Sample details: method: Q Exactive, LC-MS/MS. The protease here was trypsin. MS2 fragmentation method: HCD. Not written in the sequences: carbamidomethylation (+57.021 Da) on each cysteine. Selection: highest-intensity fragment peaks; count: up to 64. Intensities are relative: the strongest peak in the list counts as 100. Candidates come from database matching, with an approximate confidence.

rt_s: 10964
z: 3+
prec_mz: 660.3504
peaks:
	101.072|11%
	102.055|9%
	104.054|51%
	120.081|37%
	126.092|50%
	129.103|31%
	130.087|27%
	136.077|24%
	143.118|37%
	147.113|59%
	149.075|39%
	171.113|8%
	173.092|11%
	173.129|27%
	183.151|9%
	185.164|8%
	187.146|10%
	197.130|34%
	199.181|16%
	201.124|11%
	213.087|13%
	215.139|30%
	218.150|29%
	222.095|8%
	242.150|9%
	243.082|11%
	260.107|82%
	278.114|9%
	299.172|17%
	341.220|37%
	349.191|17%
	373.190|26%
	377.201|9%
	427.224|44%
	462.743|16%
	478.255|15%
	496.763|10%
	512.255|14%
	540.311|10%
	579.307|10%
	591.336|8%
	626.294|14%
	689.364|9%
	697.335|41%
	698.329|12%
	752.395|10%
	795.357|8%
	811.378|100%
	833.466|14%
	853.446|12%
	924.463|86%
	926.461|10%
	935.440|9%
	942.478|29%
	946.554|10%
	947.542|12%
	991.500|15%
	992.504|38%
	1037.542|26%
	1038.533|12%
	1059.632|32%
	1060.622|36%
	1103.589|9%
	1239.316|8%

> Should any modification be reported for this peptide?
The answer is yes: acetylation on the N-terminus.

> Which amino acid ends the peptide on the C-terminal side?
Residue: lysine (K).

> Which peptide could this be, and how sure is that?
[+42.0106]-GLKQATETAILNANYMAK
How sure: fairly high, 85%
Close rivals: GLK[+42.0106]QATETAILNANYMAK (very low, 15%)
The peaks do not settle the modification site.

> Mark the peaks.
| m/z | ion |
|---|---|
| 147.113 | y1 |
| 218.150 | y2 |
| 349.191 | y3 |
| 512.255 | y4 |
| 626.294 | y5 |
| 697.335 | y6 |
| 811.378 | y7 |
| 924.463 | y8 |
| 1037.542 | y9 |
| 341.220 | b3 |
| 171.113 | b3++ |
| 540.311 | b5 |
| 129.103 | y1-H2O |
| 130.087 | y1-NH3 |
| 201.124 | y2-NH3 |
| 752.395 | b7-H2O |
| 853.446 | b8-H2O |
| 427.224 | b8-H2O++ |
| 173.092 | internal AT |
| 278.114 | internal NY |
| 299.172 | internal LNA |
| 101.072 | immonium Q |
| 102.055 | immonium E |
| 104.054 | immonium M |
| 136.077 | immonium Y |

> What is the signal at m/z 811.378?
At m/z 811.378: y7, corresponding to the last 7 residues (NANYMAK), charge 1+.